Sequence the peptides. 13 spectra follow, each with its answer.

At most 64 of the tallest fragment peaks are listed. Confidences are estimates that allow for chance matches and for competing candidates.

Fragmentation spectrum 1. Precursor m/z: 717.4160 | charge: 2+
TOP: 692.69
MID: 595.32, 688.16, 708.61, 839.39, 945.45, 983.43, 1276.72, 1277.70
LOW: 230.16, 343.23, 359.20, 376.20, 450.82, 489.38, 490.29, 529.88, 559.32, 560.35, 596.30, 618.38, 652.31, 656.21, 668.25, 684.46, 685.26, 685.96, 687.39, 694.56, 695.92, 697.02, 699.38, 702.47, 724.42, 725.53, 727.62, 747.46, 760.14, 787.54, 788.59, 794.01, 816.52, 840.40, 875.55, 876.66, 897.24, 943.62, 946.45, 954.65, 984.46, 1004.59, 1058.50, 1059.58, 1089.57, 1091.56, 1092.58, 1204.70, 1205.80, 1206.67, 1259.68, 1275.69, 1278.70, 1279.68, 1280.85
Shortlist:
  (+229.16)-LSEQEELK(+229.16) [strong]
Modifications: a TMT 6/10/11-plex tag on the N-terminus and a TMT 6/10/11-plex tag on K8; Monoisotopic mass: 1432.8179 Da; Error: -0.3 ppm; Explained intensity: 20%; Cleavages seen: 7 of 7
Peak assignments: 343.23: b1, 376.20: y1, 489.38: y2, 559.32: b3, 618.38: y3, 687.39: b4, 708.61: precursor-H2O^2, 747.46: y4, 816.52: b5, 875.55: y5, 876.66: y5 13C, 945.45: b6, 946.45: b6 13C, 1004.59: y6, 1058.50: b7, 1059.58: b7 13C, 1091.56: y7, 1092.58: y7 13C

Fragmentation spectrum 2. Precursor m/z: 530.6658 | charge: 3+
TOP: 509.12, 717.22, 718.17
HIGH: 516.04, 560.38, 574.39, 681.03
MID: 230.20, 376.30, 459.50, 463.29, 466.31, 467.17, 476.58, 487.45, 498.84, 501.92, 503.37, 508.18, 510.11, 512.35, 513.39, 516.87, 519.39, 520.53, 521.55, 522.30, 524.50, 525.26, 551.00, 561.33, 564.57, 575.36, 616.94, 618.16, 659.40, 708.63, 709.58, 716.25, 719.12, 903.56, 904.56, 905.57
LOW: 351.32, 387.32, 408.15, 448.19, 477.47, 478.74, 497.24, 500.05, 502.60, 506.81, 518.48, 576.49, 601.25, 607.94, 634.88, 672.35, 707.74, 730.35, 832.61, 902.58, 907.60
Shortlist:
  (+229.16)-QTDK(+229.16)VPSK(+229.16) [very strong]
Modifications: a TMT 6/10/11-plex tag on the N-terminus, a TMT 6/10/11-plex tag on K4 and a TMT 6/10/11-plex tag on K8; Monoisotopic mass: 1588.9757 Da; Error: -0.1 ppm; Explained intensity: 31%; Cleavages seen: 6 of 7
Peak assignments: 376.30: y1, 463.29: y2, 466.31: b4^2, 509.12: y5^2, 516.04: b5^2, 560.38: y3, 561.33: y3 13C, 564.57: b6^2, 574.39: b3, 575.36: b3 13C, 616.94: y7^2, 659.40: y4

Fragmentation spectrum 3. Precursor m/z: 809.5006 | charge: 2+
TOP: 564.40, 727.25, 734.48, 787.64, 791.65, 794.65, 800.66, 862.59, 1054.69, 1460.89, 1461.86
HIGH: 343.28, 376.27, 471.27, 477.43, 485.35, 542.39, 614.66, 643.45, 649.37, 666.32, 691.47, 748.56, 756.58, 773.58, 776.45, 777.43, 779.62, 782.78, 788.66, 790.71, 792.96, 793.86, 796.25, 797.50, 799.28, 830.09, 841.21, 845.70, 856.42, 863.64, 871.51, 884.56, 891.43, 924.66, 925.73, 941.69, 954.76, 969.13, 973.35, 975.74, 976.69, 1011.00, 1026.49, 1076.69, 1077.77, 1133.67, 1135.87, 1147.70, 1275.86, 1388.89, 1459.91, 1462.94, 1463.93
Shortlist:
  (+229.16)-LQATLQGLSTK(+229.16) [very strong]
Modifications: a TMT 6/10/11-plex tag on the N-terminus and a TMT 6/10/11-plex tag on K11; Monoisotopic mass: 1616.9867 Da; Error: -0.0 ppm; Explained intensity: 38%; Cleavages seen: 10 of 10
Peak assignments: 343.28: b1, 376.27: y1, 471.27: b2, 477.43: y2, 542.39: b3, 564.40: y3, 643.45: b4, 734.48: y5, 756.58: b5, 800.66: precursor-H2O^2, 862.59: y6, 863.64: y6 13C, 884.56: b6, 924.66: b7-NH3, 941.69: b7, 975.74: y7, 976.69: y7 13C, 1054.69: b8, 1076.69: y8, 1077.77: y8 13C, 1147.70: y9, 1275.86: y10

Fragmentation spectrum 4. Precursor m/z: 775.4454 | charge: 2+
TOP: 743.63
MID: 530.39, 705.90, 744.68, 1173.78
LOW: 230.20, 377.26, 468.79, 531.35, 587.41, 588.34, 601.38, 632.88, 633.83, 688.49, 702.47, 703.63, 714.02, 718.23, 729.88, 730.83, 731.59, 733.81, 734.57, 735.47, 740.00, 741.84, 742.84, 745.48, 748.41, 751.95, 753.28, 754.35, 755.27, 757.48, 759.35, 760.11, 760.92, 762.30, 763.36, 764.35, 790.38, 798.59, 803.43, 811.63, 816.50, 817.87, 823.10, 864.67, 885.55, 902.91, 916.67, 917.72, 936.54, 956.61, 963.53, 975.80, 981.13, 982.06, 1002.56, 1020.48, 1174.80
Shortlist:
  (+229.16)-M(+15.99)PLFGASAPGK(+229.16) [strong]
Modifications: a TMT 6/10/11-plex tag on the N-terminus, oxidation on M1 and a TMT 6/10/11-plex tag on K11; Monoisotopic mass: 1548.8740 Da; Error: +1.5 ppm; Explained intensity: 13%; Cleavages seen: 5 of 10
Peak assignments: 377.26: b1, 530.39: y3, 531.35: y3 13C, 587.41: b3, 688.49: y5, 734.57: b4, 735.47: b4 13C, 816.50: y7, 963.53: y8, 1173.78: y10

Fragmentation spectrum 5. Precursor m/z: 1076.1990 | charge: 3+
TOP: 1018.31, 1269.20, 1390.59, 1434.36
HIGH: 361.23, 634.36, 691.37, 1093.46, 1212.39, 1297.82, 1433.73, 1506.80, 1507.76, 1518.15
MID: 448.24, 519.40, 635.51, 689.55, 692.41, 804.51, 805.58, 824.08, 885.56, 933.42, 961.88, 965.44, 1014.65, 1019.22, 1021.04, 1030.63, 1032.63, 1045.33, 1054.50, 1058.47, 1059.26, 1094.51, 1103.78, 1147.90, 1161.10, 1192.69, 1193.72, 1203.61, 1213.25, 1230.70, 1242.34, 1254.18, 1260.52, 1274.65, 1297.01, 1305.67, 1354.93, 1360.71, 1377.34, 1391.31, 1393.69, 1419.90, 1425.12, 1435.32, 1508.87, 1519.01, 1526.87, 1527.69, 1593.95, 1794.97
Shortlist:
  (+229.16)-VLC(+57.02)SPVESEYISAEQIVC(+57.02)EIGDASSVR [very strong]
Modifications: a TMT 6/10/11-plex tag on the N-terminus, carbamidomethylation on C3 and carbamidomethylation on C18; Monoisotopic mass: 3225.5736 Da; Error: +0.5 ppm; Explained intensity: 56%; Cleavages seen: 18 of 26
Peak assignments: 361.23: y3, 448.24: y4, 519.40: y5, 634.36: y6, 635.51: y6 13C, 689.55: b4, 691.37: y7, 692.41: y7 13C, 804.51: y8, 805.58: y8 13C, 824.08: b13-H2O^2, 885.56: b6, 933.42: y9, 1014.65: b7, 1018.31: b16^2, 1054.50: y19-H2O^2, 1093.46: y10, 1094.51: y10 13C, 1147.90: b18^2, 1192.69: y11, 1212.39: b19^2 or y22-H2O^2, 1230.70: b9, 1297.01: b21^2, 1305.67: y12, 1354.93: b22^2, 1390.59: b23^2, 1393.69: b10, 1433.73: y13 or b24^2, 1506.80: b11, 1507.76: b11 13C, 1518.15: b26-H2O^2, 1526.87: b26^2, 1593.95: b12

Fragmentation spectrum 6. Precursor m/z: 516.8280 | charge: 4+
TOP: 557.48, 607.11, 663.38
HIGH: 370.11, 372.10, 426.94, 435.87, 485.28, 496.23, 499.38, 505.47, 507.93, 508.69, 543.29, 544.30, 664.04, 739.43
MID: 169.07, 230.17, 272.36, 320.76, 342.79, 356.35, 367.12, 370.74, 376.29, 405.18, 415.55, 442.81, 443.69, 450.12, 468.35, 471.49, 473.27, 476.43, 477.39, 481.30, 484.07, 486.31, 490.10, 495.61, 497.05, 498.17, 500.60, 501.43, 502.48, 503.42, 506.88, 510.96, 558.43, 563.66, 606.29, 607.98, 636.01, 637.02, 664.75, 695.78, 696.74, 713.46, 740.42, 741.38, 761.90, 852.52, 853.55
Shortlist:
  (+229.16)-QGQPVLVSGVHK(+229.16)K(+229.16) [very strong]
Modifications: a TMT 6/10/11-plex tag on the N-terminus, a TMT 6/10/11-plex tag on K12 and a TMT 6/10/11-plex tag on K13; Monoisotopic mass: 2063.2824 Da; Error: +0.2 ppm; Explained intensity: 48%; Cleavages seen: 7 of 12
Peak assignments: 372.10: y6^3, 376.29: y1, 405.18: y7^3, 426.94: b6^2, 435.87: y3^2, 442.81: y8^3, 476.43: b7^2, 485.28: y4^2, 510.96: b8-H2O^2, 543.29: b3, 544.30: b3 13C, 557.48: y6^2, 607.11: y7^2, 663.38: y8^2, 739.43: b5, 740.42: b5 13C, 852.52: b6

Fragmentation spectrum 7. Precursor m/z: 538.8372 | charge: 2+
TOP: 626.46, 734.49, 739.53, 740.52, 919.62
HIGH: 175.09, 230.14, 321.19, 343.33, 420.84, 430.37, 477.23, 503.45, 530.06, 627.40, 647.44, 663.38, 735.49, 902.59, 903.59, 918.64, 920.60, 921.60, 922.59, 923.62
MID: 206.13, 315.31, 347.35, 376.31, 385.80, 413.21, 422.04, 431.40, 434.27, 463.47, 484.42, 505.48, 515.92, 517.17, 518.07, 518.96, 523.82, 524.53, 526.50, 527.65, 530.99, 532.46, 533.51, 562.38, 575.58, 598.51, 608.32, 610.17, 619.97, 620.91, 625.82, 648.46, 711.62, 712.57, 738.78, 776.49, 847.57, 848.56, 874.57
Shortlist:
  (+229.16)-LSPVLYR [very strong]
Modifications: a TMT 6/10/11-plex tag on the N-terminus; Monoisotopic mass: 1075.6593 Da; Error: +0.5 ppm; Explained intensity: 46%; Cleavages seen: 5 of 6
Peak assignments: 175.09: y1, 315.31: a1, 321.19: y2-NH3, 343.33: b1, 430.37: b2, 431.40: b2 13C, 434.27: y3-NH3, 530.06: precursor-H2O^2, 608.32: b4-H2O, 626.46: b4, 627.40: b4 13C, 647.44: y5, 734.49: y6, 735.49: y6 13C, 739.53: b5, 740.52: b5 13C, 874.57: a6, 902.59: b6, 903.59: b6 13C

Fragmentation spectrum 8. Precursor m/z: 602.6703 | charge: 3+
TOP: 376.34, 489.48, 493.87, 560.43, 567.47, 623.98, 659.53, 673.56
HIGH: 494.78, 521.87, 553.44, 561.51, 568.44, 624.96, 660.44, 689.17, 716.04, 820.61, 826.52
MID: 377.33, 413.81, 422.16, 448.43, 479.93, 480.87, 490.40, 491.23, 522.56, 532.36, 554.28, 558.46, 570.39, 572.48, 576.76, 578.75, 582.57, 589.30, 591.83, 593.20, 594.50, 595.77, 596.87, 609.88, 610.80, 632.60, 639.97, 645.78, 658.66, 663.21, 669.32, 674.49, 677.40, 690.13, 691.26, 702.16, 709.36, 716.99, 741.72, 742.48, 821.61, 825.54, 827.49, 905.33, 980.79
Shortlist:
  (+229.16)-WIC(+57.02)HC(+57.02)FLALK(+229.16) [very strong]
Modifications: a TMT 6/10/11-plex tag on the N-terminus, carbamidomethylation on C3, carbamidomethylation on C5 and a TMT 6/10/11-plex tag on K10; Monoisotopic mass: 1804.9886 Da; Error: +0.2 ppm; Explained intensity: 60%; Cleavages seen: 6 of 9
Peak assignments: 376.34: y1, 377.33: y1 13C, 413.81: b4^2, 489.48: y2, 490.40: y2 13C, 493.87: b5^2, 560.43: y3, 561.51: y3 13C, 567.47: b6^2, 596.87: precursor-H2O^3, 623.98: b7^2, 659.53: b8^2, 673.56: y4, 674.49: y4 13C, 716.04: b9^2, 820.61: y5, 821.61: y5 13C, 826.52: b4, 827.49: b4 13C

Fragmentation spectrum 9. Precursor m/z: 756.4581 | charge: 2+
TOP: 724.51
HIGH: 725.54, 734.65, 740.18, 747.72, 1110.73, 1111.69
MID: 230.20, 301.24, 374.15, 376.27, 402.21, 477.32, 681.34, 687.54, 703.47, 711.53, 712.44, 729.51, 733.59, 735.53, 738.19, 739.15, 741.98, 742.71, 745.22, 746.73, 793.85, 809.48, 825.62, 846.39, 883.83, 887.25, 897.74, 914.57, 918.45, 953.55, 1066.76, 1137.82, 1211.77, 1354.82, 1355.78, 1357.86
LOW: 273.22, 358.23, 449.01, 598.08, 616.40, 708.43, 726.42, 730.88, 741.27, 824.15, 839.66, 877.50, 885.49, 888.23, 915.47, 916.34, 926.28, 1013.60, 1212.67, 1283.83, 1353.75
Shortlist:
  (+229.16)-ATPVNLAGLATVR [very strong]
Modifications: a TMT 6/10/11-plex tag on the N-terminus; Monoisotopic mass: 1510.9034 Da; Error: -1.2 ppm; Explained intensity: 31%; Cleavages seen: 10 of 12
Peak assignments: 273.22: a1, 301.24: b1, 358.23: y3-NH3, 402.21: b2, 616.40: y6, 687.54: y7, 712.44: b5, 747.72: precursor-H2O^2, 825.62: b6, 914.57: y9, 915.47: y9 13C, 953.55: b8, 1013.60: y10, 1066.76: b9, 1110.73: y11, 1111.69: y11 13C, 1137.82: b10, 1211.77: y12, 1212.67: y12 13C

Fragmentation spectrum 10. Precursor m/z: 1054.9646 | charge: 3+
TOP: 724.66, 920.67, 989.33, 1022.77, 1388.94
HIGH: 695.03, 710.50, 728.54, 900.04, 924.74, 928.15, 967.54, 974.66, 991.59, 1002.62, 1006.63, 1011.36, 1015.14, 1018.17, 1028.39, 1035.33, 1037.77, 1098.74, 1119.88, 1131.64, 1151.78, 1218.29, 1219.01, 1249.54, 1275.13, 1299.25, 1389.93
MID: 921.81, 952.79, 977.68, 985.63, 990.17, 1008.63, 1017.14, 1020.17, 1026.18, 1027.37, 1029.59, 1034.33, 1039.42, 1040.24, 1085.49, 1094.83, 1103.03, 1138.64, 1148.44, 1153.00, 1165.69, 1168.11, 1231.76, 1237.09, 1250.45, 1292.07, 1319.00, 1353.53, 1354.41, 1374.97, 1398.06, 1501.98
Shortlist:
  (+229.16)-NAISLPVIGGPQALTLPTAQAPPK(+229.16)PPR [very strong]
Modifications: a TMT 6/10/11-plex tag on the N-terminus and a TMT 6/10/11-plex tag on K24; Monoisotopic mass: 3161.8694 Da; Error: +0.8 ppm; Explained intensity: 45%; Cleavages seen: 14 of 26
Peak assignments: 695.03: y11^2, 710.50: b5-H2O, 724.66: b13^2, 728.54: b5, 920.67: y6, 921.81: y6 13C, 924.74: b7, 991.59: y7, 1006.63: y17^2, 1022.77: b19^2, 1035.33: y18^2, 1037.77: b8, 1094.83: b9, 1119.88: y8, 1151.78: b10, 1218.29: y22^2, 1275.13: y23^2, 1374.97: y25^2, 1388.94: y11, 1389.93: y11 13C, 1398.06: b24^2, 1501.98: y12

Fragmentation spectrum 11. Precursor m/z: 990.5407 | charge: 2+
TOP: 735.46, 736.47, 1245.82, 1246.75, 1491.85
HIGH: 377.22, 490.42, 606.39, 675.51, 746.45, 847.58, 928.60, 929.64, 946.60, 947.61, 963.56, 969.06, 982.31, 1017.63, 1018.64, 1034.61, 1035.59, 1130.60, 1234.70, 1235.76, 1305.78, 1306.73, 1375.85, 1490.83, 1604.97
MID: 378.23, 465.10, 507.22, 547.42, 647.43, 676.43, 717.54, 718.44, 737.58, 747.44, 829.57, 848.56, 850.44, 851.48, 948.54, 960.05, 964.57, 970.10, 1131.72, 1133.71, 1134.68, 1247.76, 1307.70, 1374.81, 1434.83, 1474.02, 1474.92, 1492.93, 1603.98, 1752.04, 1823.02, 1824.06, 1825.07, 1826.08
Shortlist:
  (+229.16)-FLGQATVALDEVFGAGR [very strong]
Modifications: a TMT 6/10/11-plex tag on the N-terminus; Monoisotopic mass: 1979.0679 Da; Error: -0.5 ppm; Explained intensity: 61%; Cleavages seen: 12 of 16
Peak assignments: 377.22: b1, 378.23: b1 13C, 490.42: b2, 507.22: y5, 547.42: b3, 606.39: y6, 647.43: a4, 675.51: b4, 676.43: b4 13C, 717.54: y14^2, 735.46: y7, 736.47: y7 13C, 746.45: b5, 829.57: b6-H2O, 847.58: b6, 848.56: b6 13C, 850.44: y8, 851.48: y8 13C, 928.60: b7-H2O, 929.64: b7-NH3, 946.60: b7, 947.61: b7 13C, 963.56: y9, 964.57: y9 13C, 1017.63: b8, 1034.61: y10, 1130.60: b9, 1131.72: b9 13C, 1133.71: y11, 1234.70: y12, 1245.82: b10, 1305.78: y13, 1374.81: b11, 1474.02: b12, 1474.92: b12 13C, 1490.83: y15, 1603.98: y16

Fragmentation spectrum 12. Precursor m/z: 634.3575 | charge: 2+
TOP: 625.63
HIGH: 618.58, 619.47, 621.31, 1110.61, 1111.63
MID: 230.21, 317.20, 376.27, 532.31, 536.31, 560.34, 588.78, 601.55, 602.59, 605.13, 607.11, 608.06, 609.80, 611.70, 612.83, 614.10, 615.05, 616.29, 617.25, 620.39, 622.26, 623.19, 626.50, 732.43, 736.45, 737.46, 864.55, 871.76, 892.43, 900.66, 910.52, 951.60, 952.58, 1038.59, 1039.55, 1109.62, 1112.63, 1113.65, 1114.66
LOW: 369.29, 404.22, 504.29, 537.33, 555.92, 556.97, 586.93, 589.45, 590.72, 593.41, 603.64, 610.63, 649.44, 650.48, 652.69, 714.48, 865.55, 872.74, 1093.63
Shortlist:
  (+229.16)-SSQSIC(+57.02)K(+229.16) [very strong]
Modifications: a TMT 6/10/11-plex tag on the N-terminus, carbamidomethylation on C6 and a TMT 6/10/11-plex tag on K7; Monoisotopic mass: 1266.7008 Da; Error: -0.3 ppm; Explained intensity: 31%; Cleavages seen: 6 of 6
Peak assignments: 317.20: b1, 376.27: y1 or a2, 404.22: b2, 504.29: a3, 532.31: b3, 536.31: y2, 537.33: y2 13C, 625.63: precursor-H2O^2, 649.44: y3, 714.48: b5-H2O, 732.43: b5, 736.45: y4, 737.46: y4 13C, 864.55: y5, 892.43: b6, 951.60: y6, 952.58: y6 13C

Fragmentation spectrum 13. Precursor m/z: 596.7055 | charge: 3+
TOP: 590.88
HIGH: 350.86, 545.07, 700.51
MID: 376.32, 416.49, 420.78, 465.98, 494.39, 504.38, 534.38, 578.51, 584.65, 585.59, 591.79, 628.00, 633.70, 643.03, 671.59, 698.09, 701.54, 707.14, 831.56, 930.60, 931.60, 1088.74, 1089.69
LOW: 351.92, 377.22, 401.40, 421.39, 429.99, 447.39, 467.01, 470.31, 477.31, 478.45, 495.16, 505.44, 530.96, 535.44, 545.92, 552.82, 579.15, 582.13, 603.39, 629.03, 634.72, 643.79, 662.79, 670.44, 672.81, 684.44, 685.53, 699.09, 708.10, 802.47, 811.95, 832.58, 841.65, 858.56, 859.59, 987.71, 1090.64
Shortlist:
  (+229.16)-DIIIFVGTPVQK(+229.16) [very strong]
Modifications: a TMT 6/10/11-plex tag on the N-terminus and a TMT 6/10/11-plex tag on K12; Monoisotopic mass: 1787.0963 Da; Error: -0.9 ppm; Explained intensity: 67%; Cleavages seen: 8 of 11
Peak assignments: 350.86: y4^2, 376.32: y1, 377.22: y1 13C, 429.99: y6^2, 465.98: b6^2, 494.39: b7^2, 504.38: y2, 505.44: y2 13C, 545.07: b8^2, 584.65: b9-H2O^2, 590.88: precursor-H2O^3, 603.39: y3, 684.44: b4, 685.53: b4 13C, 698.09: b11-H2O^2, 700.51: y4, 701.54: y4 13C, 831.56: b5, 832.58: b5 13C, 858.56: y6, 930.60: b6, 931.60: b6 13C, 987.71: b7, 1088.74: b8, 1089.69: b8 13C

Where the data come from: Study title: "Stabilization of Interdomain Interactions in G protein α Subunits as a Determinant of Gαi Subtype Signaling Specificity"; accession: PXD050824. Sample source (organism): Homo sapiens. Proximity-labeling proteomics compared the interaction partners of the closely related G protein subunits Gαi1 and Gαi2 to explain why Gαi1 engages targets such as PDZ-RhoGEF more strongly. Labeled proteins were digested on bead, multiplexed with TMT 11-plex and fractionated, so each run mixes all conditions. Enzyme used for proteolysis: trypsin. Run on Orbitrap Fusion, fragmented with CID. Fragments were measured at unit resolution, so match them within 0.5 m/z.